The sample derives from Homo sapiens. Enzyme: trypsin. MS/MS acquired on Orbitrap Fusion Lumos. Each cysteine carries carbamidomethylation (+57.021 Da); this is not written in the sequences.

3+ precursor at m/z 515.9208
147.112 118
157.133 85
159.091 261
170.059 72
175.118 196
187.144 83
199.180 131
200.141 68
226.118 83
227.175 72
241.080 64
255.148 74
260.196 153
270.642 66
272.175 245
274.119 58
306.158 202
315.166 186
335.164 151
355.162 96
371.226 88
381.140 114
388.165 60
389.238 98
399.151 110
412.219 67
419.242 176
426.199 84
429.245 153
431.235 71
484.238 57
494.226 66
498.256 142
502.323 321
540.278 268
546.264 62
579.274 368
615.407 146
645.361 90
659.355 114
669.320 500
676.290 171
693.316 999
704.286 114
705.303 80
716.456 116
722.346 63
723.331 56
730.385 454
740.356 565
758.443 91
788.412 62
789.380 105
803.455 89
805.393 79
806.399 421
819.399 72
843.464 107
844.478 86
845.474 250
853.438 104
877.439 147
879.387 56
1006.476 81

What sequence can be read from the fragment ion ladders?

With a charge of 3+, the precursor at m/z 515.9208 amounts to 1544.741 Da as a neutral molecule.

Take water plus a proton (19.018) as the start and read the y series from the C-terminus:
y1 175.118: +156.100 = R
y2 306.158: +131.040 = M
y3 419.242: +113.084 = L/I
y4 579.274: +160.032 = C(+57.02)
y5 693.316: +114.042 = N
y6 806.399: +113.083 = L/I
y7 877.439: +71.040 = A
y8 1006.476: +129.037 = E
Step from the last y ion to MH+: 539.27 = an unread stretch

b ladder, read from the N-terminal end, beginning with a proton (1.007):
b2 200.141: +199.134 = perhaps A + K (order unknown)
b3 315.166: +115.025 = D
b4 412.219: +97.053 = P
b5 540.278: +128.059 = Q
b6 669.320: +129.042 = E
b7 740.356: +71.036 = A
b8 853.438: +113.082 = L/I

Result: {199.134}DPQEALNCLMR, incomplete where a mass is shown. L stands for leucine or isoleucine, which have the same mass.

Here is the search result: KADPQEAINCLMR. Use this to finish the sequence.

199.134 = KA (calculated 199.132)
The whole peptide comes to 1544.744 Da, against 1544.741 measured.

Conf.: 99%
Peak annotations: y1 = 175.118, b2 = 200.141, int. PQ = 226.118, b5++ = 270.642, int. CL = 274.119, y2 = 306.158, b3 = 315.166, b6++ = 335.164, int. PQE = 355.162, int. INC = 388.165, b4 = 412.219, y3 = 419.242, int. PQEA = 426.199, b5 = 540.278, y4 = 579.274, b6 = 669.320, y5-NH3 = 676.290, y5 = 693.316, b7-H2O = 722.346, b7-NH3 = 723.331, b7 = 740.356, y6-NH3 = 789.380, y6 = 806.399, b8 = 853.438, y7 = 877.439, y8 = 1006.476
Apparently also in the isolation window: EGETIIELK (2+, m/z 516.28): y1 = 147.112, y2 = 260.196, y3 = 389.238, y4 = 502.323, y5 = 615.407, y6 = 716.456